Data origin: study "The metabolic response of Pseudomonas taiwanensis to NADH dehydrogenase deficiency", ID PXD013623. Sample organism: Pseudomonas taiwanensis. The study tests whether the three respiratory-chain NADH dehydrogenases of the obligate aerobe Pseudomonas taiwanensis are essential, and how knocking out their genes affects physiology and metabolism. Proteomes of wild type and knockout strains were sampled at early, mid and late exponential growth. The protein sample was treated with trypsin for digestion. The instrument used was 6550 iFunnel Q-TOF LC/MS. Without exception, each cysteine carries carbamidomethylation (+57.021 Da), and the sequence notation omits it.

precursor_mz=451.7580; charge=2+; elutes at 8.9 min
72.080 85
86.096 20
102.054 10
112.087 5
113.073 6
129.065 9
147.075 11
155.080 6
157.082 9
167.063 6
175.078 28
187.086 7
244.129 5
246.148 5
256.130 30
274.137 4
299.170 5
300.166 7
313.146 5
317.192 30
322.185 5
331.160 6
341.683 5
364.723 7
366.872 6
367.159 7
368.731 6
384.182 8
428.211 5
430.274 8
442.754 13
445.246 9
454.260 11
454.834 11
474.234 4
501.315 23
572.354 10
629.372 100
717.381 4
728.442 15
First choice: SSVGAAIAAR 0.90
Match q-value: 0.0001; Protein: Gluconokinase (HU747_02860, A0ABR6V2U1); Residues: 19-28; Taxon: Pseudomonas taiwanensis; Neutral mass: 901.501 Da; Residues whose order the peaks leave open: A8-R10
Annotation: 72.08 is immonium V | 86.10 is immonium L/I | 112.09 is immonium R-NH3 | 129.07 is internal GA | 147.08 is a2 | 244.13 is internal SVG | 246.15 is a3 | 256.13 is b3-H2O | 274.14 is b3 | 299.17 is internal VGAA | 300.17 is y3-NH3 | 313.15 is b4-H2O | 317.19 is y3 | 331.16 is b4 | 364.72 is y8++ | 384.18 is b5-H2O | 430.27 is y4 | 442.75 is prec-H2O++ | 501.32 is y5 | 572.35 is y6 | 629.37 is y7 | 728.44 is y8